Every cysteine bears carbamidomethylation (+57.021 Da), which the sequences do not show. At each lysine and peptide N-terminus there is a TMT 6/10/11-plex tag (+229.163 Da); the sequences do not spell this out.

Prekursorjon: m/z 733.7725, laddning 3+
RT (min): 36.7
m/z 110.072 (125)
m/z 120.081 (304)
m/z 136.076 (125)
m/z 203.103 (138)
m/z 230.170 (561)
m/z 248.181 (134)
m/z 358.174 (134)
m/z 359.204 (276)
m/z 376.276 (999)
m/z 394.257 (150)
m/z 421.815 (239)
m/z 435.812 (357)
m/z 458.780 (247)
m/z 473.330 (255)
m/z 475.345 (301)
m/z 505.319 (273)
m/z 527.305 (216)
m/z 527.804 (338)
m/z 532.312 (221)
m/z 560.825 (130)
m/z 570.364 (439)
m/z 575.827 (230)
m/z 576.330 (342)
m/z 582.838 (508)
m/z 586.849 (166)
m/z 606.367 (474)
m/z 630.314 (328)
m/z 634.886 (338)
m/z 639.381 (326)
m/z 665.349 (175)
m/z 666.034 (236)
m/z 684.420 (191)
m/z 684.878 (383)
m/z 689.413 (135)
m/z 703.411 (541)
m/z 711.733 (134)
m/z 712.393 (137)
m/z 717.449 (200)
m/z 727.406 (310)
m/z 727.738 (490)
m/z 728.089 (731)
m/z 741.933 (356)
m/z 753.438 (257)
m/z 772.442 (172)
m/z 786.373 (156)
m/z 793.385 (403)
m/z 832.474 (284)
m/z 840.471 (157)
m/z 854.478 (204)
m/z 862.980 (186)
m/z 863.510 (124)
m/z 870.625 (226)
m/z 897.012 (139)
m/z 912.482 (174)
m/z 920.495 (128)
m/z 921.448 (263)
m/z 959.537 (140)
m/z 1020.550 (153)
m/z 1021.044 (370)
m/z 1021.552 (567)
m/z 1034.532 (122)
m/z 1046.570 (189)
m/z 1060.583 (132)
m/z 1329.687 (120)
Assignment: KLGLPGDEVDNQVK
P(correct): 99%
Not ruled out: n/a
Modifications: only the fixed ones
Calculated monoisotopic mass: 2198.2879 Da
Precursor error: +3.5 ppm
Cleavages seen: 7 of 13
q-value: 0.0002
Precursor neutral mass: 2198.296 Da
Residues the ladder does not order: K1-L4, P5-D7, N11-Q12
Peak assignments: 230.170 cleaved tag; 376.276 y1; 435.812 b4 2+; 475.345 y2; 570.364 b7 2+; 634.886 b8 2+; 665.349 y10 2+; 684.420 b9 2+; 717.449 y4; 728.089 prec-NH3 3+; 741.933 b10 2+; 832.474 y5; 854.478 b12-NH3 2+; 862.980 b12 2+; 870.625 b4; 1060.583 y7; 1329.687 y10

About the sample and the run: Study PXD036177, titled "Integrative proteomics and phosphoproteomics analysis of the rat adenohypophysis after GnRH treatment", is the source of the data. Sample source (organism): Rattus norvegicus. Experimental condition: material: adenohypophysis; multiplexed conditions: negative control and GnRH (gonadorelin) treated. The peptides come from proteins digested with trypsin. Fragmentation: HCD; instrument: Q Exactive HF.